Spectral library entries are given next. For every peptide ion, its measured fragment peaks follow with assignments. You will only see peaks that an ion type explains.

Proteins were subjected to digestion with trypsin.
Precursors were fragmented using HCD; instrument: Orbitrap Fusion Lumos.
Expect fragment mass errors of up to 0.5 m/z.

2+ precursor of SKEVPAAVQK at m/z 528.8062
198.1 | 62 = b2-H2O
216.2 | 235 = b2
257.2 | 49 = y2-H2O
275.2 | 100 = y2
327.2 | 100 = b3-H2O
345.2 | 250 = b3
356.2 | 36 = y3-H2O
374.3 | 69 = y3
416.3 | 69 = a4
426.4 | 28 = b4-H2O
444.3 | 187 = b4
445.3 | 88 = y4
485.6 | 109 = y9²⁺
516.4 | 34 = y5
596.4 | 40 = y6-NH3
612.4 | 27 = b6
613.4 | 999 = y6
614.4 | 381 = y6+i
683.4 | 54 = b7
684.4 | 26 = b7+i
695.5 | 35 = y7-NH3
712.5 | 293 = y7
713.5 | 129 = y7+i
782.5 | 53 = b8
783.5 | 23 = b8+i
823.5 | 64 = y8-H2O
841.5 | 446 = y8
842.5 | 235 = y8+i
910.5 | 24 = b9
Reliability: very high, 99%

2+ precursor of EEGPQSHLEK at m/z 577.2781
231.1 | 125 = a2
241.1 | 132 = b2-H2O
258.2 | 74 = y2-H2O
276.2 | 111 = y2
389.3 | 82 = y3
448.4 | 437 = y8²⁺
504.0 | 81 = y9-H2O²⁺
526.4 | 111 = y4
568.4 | 999 = precursor-H2O²⁺
613.3 | 199 = y5
614.4 | 99 = y5+i
724.4 | 78 = y6-NH3
741.4 | 70 = y6
747.4 | 84 = b7-H2O
838.5 | 146 = y7
839.4 | 62 = y7+i
860.5 | 66 = b8-H2O
895.5 | 345 = y8
896.5 | 169 = y8+i
989.6 | 82 = b9-H2O
Reliability: very high, 99%

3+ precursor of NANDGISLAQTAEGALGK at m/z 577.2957
158.1 | 298 = a2
186.1 | 366 = b2
204.2 | 342 = y2
272.1 | 172 = a3
317.2 | 261 = y3
428.9 | 384 = b9²⁺
445.3 | 415 = y5
472.2 | 191 = b5
534.5 | 161 = b11-H2O²⁺
556.4 | 199 = y6-H2O
574.4 | 493 = y6
585.3 | 170 = b6
645.4 | 658 = y7
646.4 | 272 = y7+i
654.3 | 434 = b7-H2O
672.3 | 236 = b7
746.5 | 999 = y8
747.5 | 451 = y8+i
768.4 | 170 = b8-NH3
856.5 | 370 = b9
874.5 | 473 = y9
875.5 | 215 = y9+i
927.5 | 268 = y10-H2O
928.6 | 202 = y10-H2O+i
945.6 | 347 = y10
946.5 | 196 = y10+i
1127.6 | 165 = y12-H2O
Reliability: very high, 99%